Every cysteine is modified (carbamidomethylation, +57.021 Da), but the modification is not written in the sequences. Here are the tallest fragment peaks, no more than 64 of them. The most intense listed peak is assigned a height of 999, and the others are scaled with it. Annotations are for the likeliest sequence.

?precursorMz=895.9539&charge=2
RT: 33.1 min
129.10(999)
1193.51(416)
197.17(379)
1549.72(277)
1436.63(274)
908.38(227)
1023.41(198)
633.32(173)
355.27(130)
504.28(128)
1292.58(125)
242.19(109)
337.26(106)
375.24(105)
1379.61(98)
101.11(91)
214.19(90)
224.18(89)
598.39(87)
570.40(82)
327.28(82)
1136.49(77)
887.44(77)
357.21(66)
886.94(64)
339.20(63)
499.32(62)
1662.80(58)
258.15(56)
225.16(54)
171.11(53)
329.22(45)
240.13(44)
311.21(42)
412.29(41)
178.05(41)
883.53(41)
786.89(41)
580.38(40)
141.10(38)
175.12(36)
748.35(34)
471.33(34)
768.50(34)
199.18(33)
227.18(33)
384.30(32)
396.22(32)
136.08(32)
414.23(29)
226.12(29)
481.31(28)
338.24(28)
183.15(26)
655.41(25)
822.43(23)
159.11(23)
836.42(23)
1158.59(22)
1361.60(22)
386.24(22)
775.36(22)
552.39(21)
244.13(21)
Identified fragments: y(3) at 375.24, y(4) at 504.28, y(5) at 633.32, y(6) at 748.35, y(7) at 908.38, y(8) at 1023.41, y(9) at 1136.49, y(10) at 1193.51, y(11) at 1292.58, y(12) at 1379.61, y(13) at 1436.63, y(14) at 1549.72, y(14)(2+) at 775.36, y(15) at 1662.80, b(2) at 242.19, b(3) at 355.27, b(4) at 412.29, b(5) at 499.32, b(6) at 598.39, b(7) at 655.41, b(8) at 768.50, b(9) at 883.53, b(11) at 1158.59, b(14)(2+) at 786.89, b(15)(2+) at 836.42, y(12)-H2O at 1361.60, b(2)-H2O at 224.18, b(2)-NH3 at 225.16, b(3)-H2O at 337.26, b(3)-NH3 at 338.24, b(5)-H2O at 481.31, b(6)-H2O at 580.38, a(1) at 101.11, a(2) at 214.19, a(3) at 327.28, a(4) at 384.30, a(5) at 471.33, a(6) at 570.40, precursor-H2O(2+) at 886.94, precursor-NH3(2+) at 887.44, int. LG at 171.11, int. IL-CO at 199.18, int. GSV-H2O at 226.12, int. IL at 227.18, int. LGS-H2O at 240.13, int. GSV at 244.13, int. LGS at 258.15, int. LGSV at 357.21
Best hit: KILGSVGIDCDEERVT - secure, 99%
Mods: only the fixed ones; Molecular formula: C74H127N21O28S; Monoisotopic mass: 1789.8880 Da; Error: +2.9 ppm; Share of listed intensity explained: 69%; Backbone bonds with an ion: 15 of 15; Neutral mass: 1789.893 Da

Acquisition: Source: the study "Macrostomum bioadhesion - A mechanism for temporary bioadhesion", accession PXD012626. Species sampled: Macrostomum lignano. The sample: strain: DV1; material: tail tissue; extract: deglycosylated. Digestion was done with Lys-N. MS2 spectra: HCD, acquired on Q Exactive.